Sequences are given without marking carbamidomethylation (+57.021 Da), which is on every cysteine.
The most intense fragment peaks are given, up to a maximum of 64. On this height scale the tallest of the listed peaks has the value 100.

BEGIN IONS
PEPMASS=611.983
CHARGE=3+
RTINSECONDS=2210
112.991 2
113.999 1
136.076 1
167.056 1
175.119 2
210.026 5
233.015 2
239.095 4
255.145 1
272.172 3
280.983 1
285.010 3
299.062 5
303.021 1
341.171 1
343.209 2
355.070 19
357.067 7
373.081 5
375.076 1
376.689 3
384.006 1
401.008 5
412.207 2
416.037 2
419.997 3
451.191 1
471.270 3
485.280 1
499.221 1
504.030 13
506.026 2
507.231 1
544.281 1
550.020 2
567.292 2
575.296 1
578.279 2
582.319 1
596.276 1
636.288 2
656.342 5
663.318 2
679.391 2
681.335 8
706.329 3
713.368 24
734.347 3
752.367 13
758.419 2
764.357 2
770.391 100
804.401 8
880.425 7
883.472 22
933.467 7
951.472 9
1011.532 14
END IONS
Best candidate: VQGGPGAGGAAGAIGGGQQAPR
Probability correct: 99%
Calculated mass: 1832.9242 Da
Bond coverage: 13 of 21
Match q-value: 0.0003
Protein match: ER membrane protein complex subunit 7 beta-sandwich domain-containing protein (CHLRE_07g340650v5, A8ITL8)
Position in protein: 173-194
Taxon: Chlamydomonas reinhardtii
Precursor neutral mass: 1832.927 Da
Stretches of unproven order: V1-A7, G17-Q18
Fragment matches: y1 (175.119); y2 (272.172); y3 (343.209); y4 (471.270); y6 (656.342); y7 (713.368); y8 (770.391); y9 (883.472); y11 (1011.532); b7 (567.292); b9 (681.335); b10 (752.367); b12 (880.425); b13 (951.472); y2-NH3 (255.145); b9-H2O (663.318); b10-H2O (734.347); b13-H2O (933.467)

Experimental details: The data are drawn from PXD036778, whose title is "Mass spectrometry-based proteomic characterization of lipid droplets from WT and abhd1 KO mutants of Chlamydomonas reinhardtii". The sample comes from Chlamydomonas reinhardtii. Conditions of this sample: material: isolated lipid droplets; treatment: nitrogen starvation; genotype: wild type. The proteins underwent trypsin digestion. For these measurements the instrument was Q Exactive HF.